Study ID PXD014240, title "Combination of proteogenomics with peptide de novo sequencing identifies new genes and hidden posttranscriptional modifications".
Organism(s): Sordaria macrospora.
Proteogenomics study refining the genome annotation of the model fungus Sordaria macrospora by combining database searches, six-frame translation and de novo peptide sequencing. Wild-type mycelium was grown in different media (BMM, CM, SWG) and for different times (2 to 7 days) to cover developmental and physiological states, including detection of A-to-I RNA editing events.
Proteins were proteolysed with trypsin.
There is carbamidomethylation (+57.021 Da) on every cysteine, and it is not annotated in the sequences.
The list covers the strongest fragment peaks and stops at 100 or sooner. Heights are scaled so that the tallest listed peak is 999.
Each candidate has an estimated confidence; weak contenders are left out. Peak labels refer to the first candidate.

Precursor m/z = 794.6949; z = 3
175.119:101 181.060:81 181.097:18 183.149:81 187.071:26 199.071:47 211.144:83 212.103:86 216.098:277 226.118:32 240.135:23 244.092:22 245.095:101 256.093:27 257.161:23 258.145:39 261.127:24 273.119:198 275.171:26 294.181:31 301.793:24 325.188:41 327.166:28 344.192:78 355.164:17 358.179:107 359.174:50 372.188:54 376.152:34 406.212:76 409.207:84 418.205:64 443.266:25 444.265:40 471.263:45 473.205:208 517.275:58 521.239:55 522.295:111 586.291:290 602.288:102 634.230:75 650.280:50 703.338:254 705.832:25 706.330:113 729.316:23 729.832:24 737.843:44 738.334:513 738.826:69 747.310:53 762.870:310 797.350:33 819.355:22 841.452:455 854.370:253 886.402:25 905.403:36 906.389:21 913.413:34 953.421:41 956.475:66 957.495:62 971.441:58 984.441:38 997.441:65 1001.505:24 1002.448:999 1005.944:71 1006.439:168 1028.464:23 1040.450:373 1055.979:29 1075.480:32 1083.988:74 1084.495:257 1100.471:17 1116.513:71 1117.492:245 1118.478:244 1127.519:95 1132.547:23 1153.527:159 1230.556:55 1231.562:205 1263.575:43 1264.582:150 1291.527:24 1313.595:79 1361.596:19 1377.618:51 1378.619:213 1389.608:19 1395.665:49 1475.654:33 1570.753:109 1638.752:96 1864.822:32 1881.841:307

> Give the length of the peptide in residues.
22 residues long.

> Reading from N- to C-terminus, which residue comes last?
K, that is, lysine.

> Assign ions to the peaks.
y2 +QK (275.171) | y3 +M (406.212) | y4 +D (521.239) | y5 +E (650.280) | y6 +F (797.350) | y7 +G (854.370) | y8 +W (1040.450) | y9 +I (1153.527) | y11 +NK (1395.665) | y14 +GGE (1638.752) | y17 +GGE (1881.841) | y18++ +E (1005.944) | y20++ +GV (1083.988) | b2 +SQ (216.098) | b3 +G (273.119) | b4 +V (372.188) | b21++ (1118.478) | y2-H2O (257.161) | y2-NH3 (258.145) | y17-NH3 (1864.822) | y18-NH3++ (997.441) | y20-NH3++ (1075.480) | b2-NH3 (199.071) | b3-NH3 (256.093) | b4-NH3 (355.164) | a4 (344.192) | int EGG (244.092) | y18++ 13C (1006.439)

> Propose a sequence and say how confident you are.
SQGVEGGEGGENKIWGFEDMQK
How sure: 99%

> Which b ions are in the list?
b2, b3, b4 and b21.